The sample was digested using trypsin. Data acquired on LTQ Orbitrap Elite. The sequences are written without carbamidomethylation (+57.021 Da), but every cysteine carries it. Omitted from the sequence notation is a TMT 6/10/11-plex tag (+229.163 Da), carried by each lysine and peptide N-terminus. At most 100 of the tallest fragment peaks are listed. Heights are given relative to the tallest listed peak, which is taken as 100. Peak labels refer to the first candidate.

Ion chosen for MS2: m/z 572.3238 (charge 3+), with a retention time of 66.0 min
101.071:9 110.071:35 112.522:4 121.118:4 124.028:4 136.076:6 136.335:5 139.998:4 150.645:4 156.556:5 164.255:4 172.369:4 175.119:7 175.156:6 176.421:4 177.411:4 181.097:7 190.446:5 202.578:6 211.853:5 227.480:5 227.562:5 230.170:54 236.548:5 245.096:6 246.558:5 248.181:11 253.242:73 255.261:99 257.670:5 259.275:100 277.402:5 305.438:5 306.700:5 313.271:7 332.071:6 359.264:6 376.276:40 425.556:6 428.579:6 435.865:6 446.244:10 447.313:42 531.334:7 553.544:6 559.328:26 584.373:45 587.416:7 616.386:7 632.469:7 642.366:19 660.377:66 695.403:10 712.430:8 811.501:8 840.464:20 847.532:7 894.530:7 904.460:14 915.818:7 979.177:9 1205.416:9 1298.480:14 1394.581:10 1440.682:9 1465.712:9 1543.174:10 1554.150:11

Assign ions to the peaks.
376.276 → y1 +K
447.313 → y2 +A
584.373 → y3 +H
712.430 → y4 +Q
811.501 → y5 +V
446.244 → b2 +DT
559.328 → b3 +I
660.377 → b4 +T
904.460 → b6 +PM(+15.99)
695.403 → y4-NH3
894.530 → y6-CH4SO
642.366 → b4-H2O
840.464 → b6-CH4SO
531.334 → a3
101.071 → imm(Q)
110.071 → imm(H)
230.170 → tag ion

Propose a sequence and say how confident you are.
DTITPM(+15.99)VQHAK
Confidence: near certain
Could also be: -

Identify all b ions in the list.
b2, b3, b4 and b6.